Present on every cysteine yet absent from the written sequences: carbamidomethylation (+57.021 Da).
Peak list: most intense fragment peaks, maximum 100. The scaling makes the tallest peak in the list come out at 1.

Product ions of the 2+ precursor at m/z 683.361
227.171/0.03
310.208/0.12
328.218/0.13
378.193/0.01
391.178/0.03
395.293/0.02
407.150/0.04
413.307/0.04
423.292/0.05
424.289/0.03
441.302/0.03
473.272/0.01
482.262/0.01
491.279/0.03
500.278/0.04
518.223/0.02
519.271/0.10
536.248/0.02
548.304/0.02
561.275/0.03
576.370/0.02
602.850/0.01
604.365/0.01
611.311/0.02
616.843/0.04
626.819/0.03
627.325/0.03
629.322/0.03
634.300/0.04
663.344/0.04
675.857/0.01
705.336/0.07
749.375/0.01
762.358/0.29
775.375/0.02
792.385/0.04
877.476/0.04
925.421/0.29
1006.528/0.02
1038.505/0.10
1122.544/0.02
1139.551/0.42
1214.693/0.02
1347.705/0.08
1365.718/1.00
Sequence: LITLYGADKKED
Chance of being right: 99%
Formula: C61H100N14O21 | Explained intensity: 85% | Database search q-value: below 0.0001 | Neutral mass: 1364.707 Da | Residues the ladder does not order: K10-E11
Peaks accounted for: prec (1365.72); y10 (1139.55); y8 (925.42); y7 (762.36); b3 (328.22); b3-H2O (310.21); y9 (1038.51); y4 (519.27); y6 (705.34); b4-H2O (423.29); b11^2 (616.84); a4 (413.31); internal-YGAD (407.15); y5 (634.30); y10-H2O^2 (561.28); internal-ITLY (491.28); y3 (391.18); y11^2 iso1 (627.33); y11^2 (626.82); b2 (227.17); b4 (441.30); a5 (576.37); b5 (604.37)

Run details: Proteins were subjected to digestion with trypsin.